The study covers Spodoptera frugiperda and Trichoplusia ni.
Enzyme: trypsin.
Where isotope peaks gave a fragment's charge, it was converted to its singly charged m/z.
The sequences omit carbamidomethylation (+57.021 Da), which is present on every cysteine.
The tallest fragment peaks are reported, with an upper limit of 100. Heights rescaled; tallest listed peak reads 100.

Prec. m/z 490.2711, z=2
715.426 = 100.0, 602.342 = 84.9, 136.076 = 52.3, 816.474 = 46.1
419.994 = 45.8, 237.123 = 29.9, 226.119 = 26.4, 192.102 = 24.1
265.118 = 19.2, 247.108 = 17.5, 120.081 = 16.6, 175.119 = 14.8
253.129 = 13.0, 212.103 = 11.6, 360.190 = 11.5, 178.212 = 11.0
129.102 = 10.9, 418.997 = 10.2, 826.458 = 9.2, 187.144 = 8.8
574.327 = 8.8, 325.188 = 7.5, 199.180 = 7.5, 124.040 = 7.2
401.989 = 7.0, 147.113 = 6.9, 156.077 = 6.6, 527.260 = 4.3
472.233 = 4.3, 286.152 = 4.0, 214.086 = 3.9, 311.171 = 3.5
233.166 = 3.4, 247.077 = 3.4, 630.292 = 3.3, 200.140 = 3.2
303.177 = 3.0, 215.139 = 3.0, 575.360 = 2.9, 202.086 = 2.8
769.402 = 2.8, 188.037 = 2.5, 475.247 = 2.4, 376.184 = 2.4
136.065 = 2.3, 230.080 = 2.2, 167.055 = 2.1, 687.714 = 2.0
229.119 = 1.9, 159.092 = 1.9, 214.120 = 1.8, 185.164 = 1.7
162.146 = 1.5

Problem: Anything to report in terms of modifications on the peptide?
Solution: No modification to report.

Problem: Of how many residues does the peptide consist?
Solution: A total of 7 residues.

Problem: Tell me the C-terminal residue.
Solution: Arginine (R)

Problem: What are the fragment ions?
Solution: y1 +R at 175.119, y2 +Q at 303.177, y4 +IW at 602.342, y5 +I at 715.426, y6 +T at 816.474, b2 +YT at 265.118, y2-NH3 at 286.152, y3-NH3 at 472.233, b2-H2O at 247.108, b3-H2O at 360.190, a2 at 237.123, internal TI-CO at 187.144, internal TI at 215.139, imm. Y at 136.076, imm. W at 159.092

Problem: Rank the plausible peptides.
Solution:
- YTIIWQR | almost certain, 99%

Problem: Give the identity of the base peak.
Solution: The peak at m/z 715.426 comes from y5, that is, the last 5 residues (IIWQR), charge 1+.